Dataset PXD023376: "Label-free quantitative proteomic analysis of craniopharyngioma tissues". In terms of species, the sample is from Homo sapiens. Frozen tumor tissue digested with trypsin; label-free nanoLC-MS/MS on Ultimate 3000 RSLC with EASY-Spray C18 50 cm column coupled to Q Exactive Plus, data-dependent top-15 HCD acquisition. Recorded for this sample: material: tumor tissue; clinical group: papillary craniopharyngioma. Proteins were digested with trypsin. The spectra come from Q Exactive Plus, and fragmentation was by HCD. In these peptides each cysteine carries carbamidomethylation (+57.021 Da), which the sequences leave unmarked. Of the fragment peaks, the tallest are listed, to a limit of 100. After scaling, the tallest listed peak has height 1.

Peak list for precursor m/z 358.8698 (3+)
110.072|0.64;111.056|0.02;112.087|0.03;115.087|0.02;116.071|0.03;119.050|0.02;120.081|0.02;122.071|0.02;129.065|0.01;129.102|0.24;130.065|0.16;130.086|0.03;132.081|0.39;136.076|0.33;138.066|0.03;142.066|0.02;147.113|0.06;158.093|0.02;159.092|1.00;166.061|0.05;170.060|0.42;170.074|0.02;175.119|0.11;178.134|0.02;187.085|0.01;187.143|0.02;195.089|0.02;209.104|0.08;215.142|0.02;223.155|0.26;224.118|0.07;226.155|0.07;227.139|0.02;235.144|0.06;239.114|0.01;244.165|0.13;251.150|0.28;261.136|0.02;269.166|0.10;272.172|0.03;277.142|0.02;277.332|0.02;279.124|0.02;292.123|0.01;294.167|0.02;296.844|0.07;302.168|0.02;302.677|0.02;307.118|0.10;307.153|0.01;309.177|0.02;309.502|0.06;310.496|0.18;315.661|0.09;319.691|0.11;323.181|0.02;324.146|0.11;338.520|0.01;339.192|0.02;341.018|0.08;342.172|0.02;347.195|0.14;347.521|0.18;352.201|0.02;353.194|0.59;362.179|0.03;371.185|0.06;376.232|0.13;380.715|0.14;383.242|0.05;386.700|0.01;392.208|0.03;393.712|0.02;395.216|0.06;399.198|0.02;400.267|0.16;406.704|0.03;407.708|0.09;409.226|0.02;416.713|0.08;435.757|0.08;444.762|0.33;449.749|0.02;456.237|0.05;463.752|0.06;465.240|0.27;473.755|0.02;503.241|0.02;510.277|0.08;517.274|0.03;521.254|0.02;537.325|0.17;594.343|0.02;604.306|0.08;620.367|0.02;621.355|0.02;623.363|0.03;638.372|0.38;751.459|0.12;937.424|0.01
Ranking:
1) WHLTHRPK (confidence 99%)
Elemental formula: C50H75N17O10 | Calculated mass: 1073.5883 Da | Explained intensity: 57% | Backbone bonds with an ion: 7 of 7 | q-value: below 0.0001 | Source protein: Thrombospondin-2 (THBS2, P35442) | Residues: 1112-1119 | Precursor neutral mass: 1073.588 Da | Order taken from the database: none
Assignments:
mz,ion
110.072,imm(H)
112.087,imm(R-NH3)
129.102,y1-H2O
130.086,y1-NH3
147.113,y1
159.092,imm(W)
223.155,int(HL-CO)
226.155,y2-H2O
227.139,y2-NH3
239.114,int(TH)
244.165,y2
251.150,int(HL)
269.166,y4++
294.167,int(HR)
296.844,y7+++
319.691,y5++
324.146,b2
352.201,int(HLT)
353.194,precursor-NH3+++
376.232,y6++
383.242,y3-NH3
395.216,int(THR)
400.267,y3
407.708,b6-NH3++
435.757,y7-H2O++
444.762,y7++
456.237,b7-NH3++
537.325,y4
620.367,y5-H2O
638.372,y5
751.459,y6